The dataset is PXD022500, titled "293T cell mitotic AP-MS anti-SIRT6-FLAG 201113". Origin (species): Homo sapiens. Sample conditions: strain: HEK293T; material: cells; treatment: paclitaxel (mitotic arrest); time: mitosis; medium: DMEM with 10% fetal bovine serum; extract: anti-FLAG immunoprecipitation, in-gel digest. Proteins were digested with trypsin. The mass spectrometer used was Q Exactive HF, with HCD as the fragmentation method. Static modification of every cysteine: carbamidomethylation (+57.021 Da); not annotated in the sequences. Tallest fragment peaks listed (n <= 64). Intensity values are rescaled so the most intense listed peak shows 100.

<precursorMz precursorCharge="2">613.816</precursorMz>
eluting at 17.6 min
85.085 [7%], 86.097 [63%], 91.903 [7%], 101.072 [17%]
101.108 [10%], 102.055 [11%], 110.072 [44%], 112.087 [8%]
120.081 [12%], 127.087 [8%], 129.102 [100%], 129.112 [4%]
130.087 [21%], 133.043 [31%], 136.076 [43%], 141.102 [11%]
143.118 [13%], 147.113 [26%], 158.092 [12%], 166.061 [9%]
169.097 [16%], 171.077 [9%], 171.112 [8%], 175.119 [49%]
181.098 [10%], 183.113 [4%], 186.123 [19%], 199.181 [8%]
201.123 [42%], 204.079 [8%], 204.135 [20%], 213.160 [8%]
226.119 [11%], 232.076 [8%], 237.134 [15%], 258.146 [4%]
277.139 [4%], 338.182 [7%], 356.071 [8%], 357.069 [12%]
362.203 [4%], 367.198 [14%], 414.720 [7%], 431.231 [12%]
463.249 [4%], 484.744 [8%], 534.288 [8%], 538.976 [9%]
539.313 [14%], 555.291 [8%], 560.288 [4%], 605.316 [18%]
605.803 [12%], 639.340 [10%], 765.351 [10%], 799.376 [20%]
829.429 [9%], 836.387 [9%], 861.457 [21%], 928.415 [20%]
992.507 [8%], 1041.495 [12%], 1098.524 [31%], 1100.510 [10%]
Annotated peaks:
86.097  imm(L/I)
175.119  y1
136.076  imm(Y)
1098.524  y9
133.043  imm(C(cam))
928.415  y7
799.376  y6
186.123  b2
169.097  b2-NH3
158.092  y1-NH3
1041.495  y8
102.055  imm(E)
639.340  y5
101.108  a1
112.087  imm(R-NH3)
338.182  y2
129.112  imm(R)
Best candidate: KGLECSTLYR 99%
PTMs: only the fixed ones | Molecular formula: C52H87N15O17S | Theoretical neutral mass: 1225.6125 Da | Bonds covered: 7 of 9 | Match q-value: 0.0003 | Source protein: Phosphatidylinositol 3-kinase regulatory subunit alpha (PIK3R1, P27986) | Protein positions: 142-151 | Species: Homo sapiens | Measured neutral mass: 1225.617 Da